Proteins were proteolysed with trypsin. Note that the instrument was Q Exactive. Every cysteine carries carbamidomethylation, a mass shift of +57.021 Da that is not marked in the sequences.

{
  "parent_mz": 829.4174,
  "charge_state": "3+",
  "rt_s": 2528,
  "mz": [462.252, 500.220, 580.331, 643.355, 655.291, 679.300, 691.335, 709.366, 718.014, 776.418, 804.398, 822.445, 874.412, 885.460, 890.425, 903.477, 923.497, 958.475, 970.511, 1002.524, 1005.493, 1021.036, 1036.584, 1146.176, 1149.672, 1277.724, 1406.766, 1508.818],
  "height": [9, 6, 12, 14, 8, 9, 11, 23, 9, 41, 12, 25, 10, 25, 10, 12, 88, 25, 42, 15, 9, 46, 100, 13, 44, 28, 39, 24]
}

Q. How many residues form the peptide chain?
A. Residue count: 21.

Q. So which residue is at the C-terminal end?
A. Arginine (R).

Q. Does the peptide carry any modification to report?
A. None.

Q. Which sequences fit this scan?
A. MANETGLDFTEQIITLENKYR (0.99)

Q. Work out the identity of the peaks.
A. {"y8+": 1036.584, "y7+": 923.497, "y17++": 1021.036, "y9+": 1149.672, "y16++": 970.511, "y11+": 1406.766, "y10+": 1277.724, "y6+": 822.445, "y14++": 885.460, "y5+": 709.366, "y7++": 462.252}

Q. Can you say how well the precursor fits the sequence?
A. Expected m/z 829.4126; deviation +5.8 ppm.

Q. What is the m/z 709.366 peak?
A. m/z 709.366 corresponds to y5+, i.e. the last 5 residues (ENKYR), charge 1+.

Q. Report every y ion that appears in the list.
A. y5, y6, y7, y8, y9, y10, y11, y14, y16 and y17.